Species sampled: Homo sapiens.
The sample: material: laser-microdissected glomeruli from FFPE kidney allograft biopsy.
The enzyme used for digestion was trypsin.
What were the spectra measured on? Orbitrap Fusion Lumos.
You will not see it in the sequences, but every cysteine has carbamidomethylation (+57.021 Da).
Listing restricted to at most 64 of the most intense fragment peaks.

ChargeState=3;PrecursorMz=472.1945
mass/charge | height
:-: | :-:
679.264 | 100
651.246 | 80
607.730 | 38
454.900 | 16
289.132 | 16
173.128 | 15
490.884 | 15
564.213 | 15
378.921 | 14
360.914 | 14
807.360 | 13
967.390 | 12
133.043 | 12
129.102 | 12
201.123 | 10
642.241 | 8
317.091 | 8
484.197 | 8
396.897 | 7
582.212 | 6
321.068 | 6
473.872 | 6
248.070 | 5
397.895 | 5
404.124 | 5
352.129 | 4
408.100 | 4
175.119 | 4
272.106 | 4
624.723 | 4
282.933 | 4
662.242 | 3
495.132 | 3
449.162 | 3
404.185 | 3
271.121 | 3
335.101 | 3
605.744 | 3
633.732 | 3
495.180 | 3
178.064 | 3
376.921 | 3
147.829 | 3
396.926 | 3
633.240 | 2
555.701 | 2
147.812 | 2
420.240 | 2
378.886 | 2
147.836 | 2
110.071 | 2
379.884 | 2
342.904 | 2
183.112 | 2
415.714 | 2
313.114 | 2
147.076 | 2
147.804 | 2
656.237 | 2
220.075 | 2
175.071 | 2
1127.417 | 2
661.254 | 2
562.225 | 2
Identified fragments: 175.12 (y1 +R) | 495.18 (y3 +CC) | 582.21 (y4 +S) | 679.26 (y5 +P) | 807.36 (y6 +K) | 404.19 (y6^2) | 967.39 (y7 +C) | 484.20 (y7^2) | 1127.42 (y8 +C) | 564.21 (y8^2) | 607.73 (y9^2 +S) | 651.25 (y10^2 +S) | 201.12 (b2 +IS) | 661.25 (y5-18) | 662.24 (y5-17) | 555.70 (y8-17^2) | 642.24 (y10-18^2) | 183.11 (b2-18) | 173.13 (a2) | 147.08 (int SS-28) | 175.07 (int SS) | 220.08 (int SC-28) | 248.07 (int SC) | 289.13 (int CK) | 317.09 (int SSC-18) | 321.07 (int CC) | 335.10 (int SSC) | 408.10 (int SCC) | 449.16 (int CCK) | 495.13 (int SSCC) | 133.04 (Imm-C(cam))
Call: ISSCCKPSCCR, 99%
Modifications: only the fixed ones; Precursor mass error: -0.3 ppm; Explained intensity: 71%; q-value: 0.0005; Source protein: Keratin-associated protein 4-3 (KRTAP4-3, Q9BYR4); Protein's organism: Homo sapiens; Residues whose order the peaks leave open: none